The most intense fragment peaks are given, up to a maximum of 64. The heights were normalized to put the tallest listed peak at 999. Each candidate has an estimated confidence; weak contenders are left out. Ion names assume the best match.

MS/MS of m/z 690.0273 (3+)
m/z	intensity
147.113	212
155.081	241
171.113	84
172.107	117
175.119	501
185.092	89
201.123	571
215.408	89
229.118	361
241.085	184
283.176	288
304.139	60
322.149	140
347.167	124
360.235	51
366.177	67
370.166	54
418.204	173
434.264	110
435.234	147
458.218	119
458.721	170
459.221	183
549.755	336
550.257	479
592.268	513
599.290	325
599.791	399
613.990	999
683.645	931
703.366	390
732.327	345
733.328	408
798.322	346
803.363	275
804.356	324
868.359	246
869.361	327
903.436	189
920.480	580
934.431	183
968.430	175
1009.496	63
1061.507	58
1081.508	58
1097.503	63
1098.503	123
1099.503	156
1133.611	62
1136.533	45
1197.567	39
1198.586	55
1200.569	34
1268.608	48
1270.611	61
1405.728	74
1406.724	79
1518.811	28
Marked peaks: 147.113 y1 | 434.264 y4 | 1133.611 y10 | 1405.728 y13 | 703.366 y13++ | 1518.811 y14 | 920.480 y17++ | 613.990 y17+++ | 229.118 b2 | 550.257 b5 | 903.436 b17-NH3++ | 201.123 a2 | 304.139 internal-PSH-H2O | 322.149 internal-PSH | 435.234 internal-PSHL | 1406.724 y13 isotope
Sequence: VEPSHLGSQSQNLKETSVK (probable)
Mods: none; Share of listed intensity explained: 35%; Bond coverage: 6 of 18; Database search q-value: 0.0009; Measured neutral mass: 2067.060 Da; Order not fixed by the main ion series: V1-E2, P3-H5, G7-Q9, S10-E15, T16-V18

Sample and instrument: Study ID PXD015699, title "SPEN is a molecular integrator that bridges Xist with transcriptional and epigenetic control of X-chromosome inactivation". Origin (species): Mus musculus. Sample conditions: material: nuclear extract; extract: GFP-trap immunoprecipitate. Proteins were digested with trypsin. Data were collected with HCD fragmentation on Q Exactive HF-X.